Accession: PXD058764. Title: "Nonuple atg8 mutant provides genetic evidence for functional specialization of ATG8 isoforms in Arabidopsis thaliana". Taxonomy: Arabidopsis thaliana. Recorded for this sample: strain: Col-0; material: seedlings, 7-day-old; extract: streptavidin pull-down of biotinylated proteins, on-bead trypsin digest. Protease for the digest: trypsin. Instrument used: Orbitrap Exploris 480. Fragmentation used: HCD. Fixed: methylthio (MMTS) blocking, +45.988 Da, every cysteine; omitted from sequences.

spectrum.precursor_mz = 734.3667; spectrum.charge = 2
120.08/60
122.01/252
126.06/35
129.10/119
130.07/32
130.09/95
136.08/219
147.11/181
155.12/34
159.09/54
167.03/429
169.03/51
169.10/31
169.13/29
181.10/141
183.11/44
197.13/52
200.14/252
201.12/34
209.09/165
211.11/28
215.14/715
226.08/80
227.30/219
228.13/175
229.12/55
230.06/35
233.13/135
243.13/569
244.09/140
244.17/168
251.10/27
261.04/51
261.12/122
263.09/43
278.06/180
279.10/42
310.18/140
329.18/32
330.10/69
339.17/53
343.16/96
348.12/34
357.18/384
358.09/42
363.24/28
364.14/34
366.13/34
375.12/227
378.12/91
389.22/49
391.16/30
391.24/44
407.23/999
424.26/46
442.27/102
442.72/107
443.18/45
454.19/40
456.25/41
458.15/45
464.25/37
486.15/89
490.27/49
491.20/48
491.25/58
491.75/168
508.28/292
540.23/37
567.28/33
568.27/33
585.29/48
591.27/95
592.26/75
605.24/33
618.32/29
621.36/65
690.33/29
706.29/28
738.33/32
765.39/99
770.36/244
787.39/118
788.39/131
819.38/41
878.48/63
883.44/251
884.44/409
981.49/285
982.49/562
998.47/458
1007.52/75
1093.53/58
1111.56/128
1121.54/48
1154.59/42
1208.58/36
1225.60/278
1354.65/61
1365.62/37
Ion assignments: y(1) +K = 147.11 | y(2) +Y = 310.18 | y(3) +P = 407.23 | y(4) +T = 508.28 | y(5) +L = 621.36 | y(6) +C = 770.36 | y(7) +L = 883.44 | y(8) +D = 998.47 | y(9) +L = 1111.56 | y(10) +N = 1225.60 | y(11) +E = 1354.65 | b(2) +LE = 243.13 | b(3) +N = 357.18 | b(5) +LD = 585.29 | y(1)-H2O = 129.10 | y(1)-NH3 = 130.09 | y(3)-H2O = 389.22 | y(4)-H2O = 490.27 | y(4)-NH3 = 491.25 | y(10)-NH3 = 1208.58 | b(3)-H2O = 339.17 | b(5)-H2O = 567.28 | b(5)-NH3 = 568.27 | a(2) = 215.14 | a(3) = 329.18 | int NL-CO = 200.14 | int LD-CO = 201.12 | int EN-H2O = 226.08 | int NL = 228.13 | int LD = 229.12 | int PY-CO = 233.13 | int EN = 244.09 | int PY = 261.12 | int LC = 263.09 | int NLD = 343.16 | int CLT = 364.14 | int DLC = 378.12 | int NLDL = 456.25 | int LDLC = 491.20 | Imm-Y = 136.08
Peptide: LENLDLCLTPYK - firm, 99%
PTMs: only the fixed ones | Formula: C65H106N14O20S2 | Theoretical neutral mass: 1466.7149 Da | Precursor error: +2.7 ppm | Cleavages seen: 11 of 11 | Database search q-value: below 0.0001 | Residues the ladder does not order: none